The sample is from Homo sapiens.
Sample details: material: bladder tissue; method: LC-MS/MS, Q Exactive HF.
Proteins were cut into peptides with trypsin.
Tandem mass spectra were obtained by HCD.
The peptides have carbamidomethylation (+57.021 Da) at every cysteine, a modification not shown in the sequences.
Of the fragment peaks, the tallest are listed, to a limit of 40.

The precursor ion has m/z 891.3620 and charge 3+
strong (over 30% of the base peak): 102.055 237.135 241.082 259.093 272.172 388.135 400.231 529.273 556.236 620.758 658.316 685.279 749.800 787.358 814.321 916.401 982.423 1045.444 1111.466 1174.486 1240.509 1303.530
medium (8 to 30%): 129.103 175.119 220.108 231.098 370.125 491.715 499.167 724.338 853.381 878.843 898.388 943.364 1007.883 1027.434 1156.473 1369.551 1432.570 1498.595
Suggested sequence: VHDRSEEEEEEEEEEEEEQPR (confidence 0.99)
Modifications: none | Precursor mass error: +0.0 ppm | Intensity explained: 97% | Source protein: DDB1- and CUL4-associated factor 8 (DCAF8, Q5TAQ9)
Fragment matches:
* 272.172 = y2
* 916.401 = y7
* 620.758 = b10 2+
* 1045.444 = y8
* 685.279 = b11 2+
* 787.358 = y6
* 658.316 = y5
* 749.800 = b12 2+
* 1174.486 = y9
* 556.236 = b9 2+
* 259.093 = internal EE
* 400.231 = y3
* 241.082 = internal EE-H2O
* 529.273 = y4
* 814.321 = b13 2+
* 1111.466 = b9
* 102.055 = E immonium
* 237.135 = b2
* 388.135 = internal EEE
* 1240.509 = b10
* 982.423 = b8
* 1303.530 = y10
* 878.843 = b14 2+
* 370.125 = internal EEE-H2O
* 1369.551 = b11
* 491.715 = b8 2+
* 853.381 = b7
* 943.364 = b15 2+
* 1432.570 = y11
* 1027.434 = y8-H2O
* 175.119 = y1
* 1498.595 = b12
* 231.098 = internal EE-CO
* 898.388 = y7-H2O
* 1156.473 = y9-H2O
* 724.338 = b6
* 1007.883 = b16 2+